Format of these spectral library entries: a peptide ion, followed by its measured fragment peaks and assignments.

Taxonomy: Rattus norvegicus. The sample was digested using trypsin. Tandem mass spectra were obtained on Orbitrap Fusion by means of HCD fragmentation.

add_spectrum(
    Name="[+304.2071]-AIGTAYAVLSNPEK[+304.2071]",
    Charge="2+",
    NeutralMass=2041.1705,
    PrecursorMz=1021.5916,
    mz_array=np.array([136.076, 138.055, 173.149, 173.499, 175.119, 179.170, 183.149, 204.086, 211.144, 230.170, 232.177, 233.180, 248.194, 305.214, 322.241, 323.225, 348.256, 375.248, 376.251, 388.288, 418.298, 434.257, 441.256, 451.320, 461.340, 471.297, 476.774, 489.335, 505.294, 526.308, 546.356, 562.352, 580.364, 603.379, 619.410, 647.404, 659.404, 664.382, 671.933, 676.363, 677.415, 690.448, 698.469, 700.430, 718.441, 731.389, 774.430, 791.458, 853.510, 878.489, 881.505, 952.542, 973.559, 991.574, 1012.585, 1051.609, 1090.643, 1161.681, 1164.694, 1233.716, 1251.731, 1365.768, 1882.044, 1886.052]),
    intensity_array=np.array([0.076, 0.054, 0.039, 0.299, 0.043, 0.044, 0.053, 0.044, 0.039, 0.339, 0.064, 0.141, 0.054, 0.339, 0.045, 0.053, 0.226, 0.107, 0.853, 0.132, 0.071, 0.040, 0.073, 0.563, 0.065, 0.038, 0.090, 0.453, 0.064, 0.036, 0.171, 0.046, 0.069, 0.048, 0.055, 0.303, 0.046, 0.036, 0.083, 0.053, 1.000, 0.049, 0.044, 0.087, 0.405, 0.085, 0.042, 0.214, 0.094, 0.252, 0.340, 0.626, 0.041, 0.211, 0.039, 0.300, 0.050, 0.049, 0.181, 0.045, 0.042, 0.079, 0.048, 0.064]),
    label=["immonium Y", "", "", "", "", "", "", "", "", "", "", "", "", "whole tag", "", "", "a1", "", "b1", "", "", "", "", "y1", "a2", "", "", "b2", "", "", "b3", "y2-H2O", "y2", "", "a4", "b4", "y3-H2O", "", "", "", "y3", "a5", "", "b5-H2O", "b5", "", "y4-NH3", "y4", "a6", "y5", "b6", "b7", "y6-H2O", "y6", "prec-H2O++", "b8", "y7", "y8", "b9", "b10-H2O", "b10", "b11", "", ""]
)
Confidence: secure

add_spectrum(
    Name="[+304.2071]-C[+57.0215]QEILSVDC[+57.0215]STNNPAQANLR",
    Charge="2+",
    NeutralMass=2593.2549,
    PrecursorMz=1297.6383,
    mz_array=np.array([157.109, 173.497, 173.501, 175.119, 230.170, 232.177, 233.180, 288.203, 297.155, 305.214, 368.193, 374.235, 385.219, 402.246, 420.241, 437.250, 451.320, 465.245, 473.282, 474.245, 482.271, 502.294, 507.273, 548.372, 565.308, 593.303, 601.340, 608.319, 649.419, 672.379, 694.351, 721.405, 722.346, 752.404, 764.217, 769.431, 807.435, 834.489, 835.429, 835.475, 866.445, 883.473, 948.513, 980.489, 983.538, 997.516, 999.536, 1017.534, 1021.490, 1035.545, 1098.567, 1116.601, 1185.596, 1249.642, 1280.619, 1289.122, 1328.602, 1345.627, 1460.652, 1559.719, 1581.288, 1646.752, 1759.833, 1872.932]),
    intensity_array=np.array([0.038, 0.088, 0.240, 0.131, 0.185, 0.036, 0.081, 0.072, 0.096, 0.171, 0.054, 0.079, 0.102, 0.104, 0.105, 0.119, 0.055, 0.342, 0.162, 0.035, 0.039, 0.051, 0.064, 0.318, 0.098, 0.248, 0.111, 0.064, 0.082, 0.040, 0.199, 0.086, 1.000, 0.043, 0.036, 0.416, 0.151, 0.091, 0.589, 0.037, 0.060, 0.144, 0.396, 0.043, 0.315, 0.118, 0.090, 0.155, 0.035, 0.133, 0.072, 0.057, 0.082, 0.119, 0.035, 0.099, 0.034, 0.352, 0.157, 0.117, 0.034, 0.163, 0.105, 0.051]),
    label=["y1-H2O", "", "", "y1", "", "", "", "y2", "internal PAQ", "whole tag", "internal PAQA", "", "y3-NH3", "y3", "", "a1", "", "b1", "y4", "", "", "", "", "", "a2", "b2", "y5", "", "", "y6", "a3", "", "b3", "y7-NH3", "", "y7", "a4", "", "b4", "", "y8-NH3", "y8", "b5", "y9-NH3", "", "y9", "", "b6-H2O", "", "b6", "y10", "b7-H2O", "y11", "b8", "", "prec-NH3++", "y12-NH3", "y12", "y13", "y14", "", "y15", "y16", "y17"]
)
Confidence: secure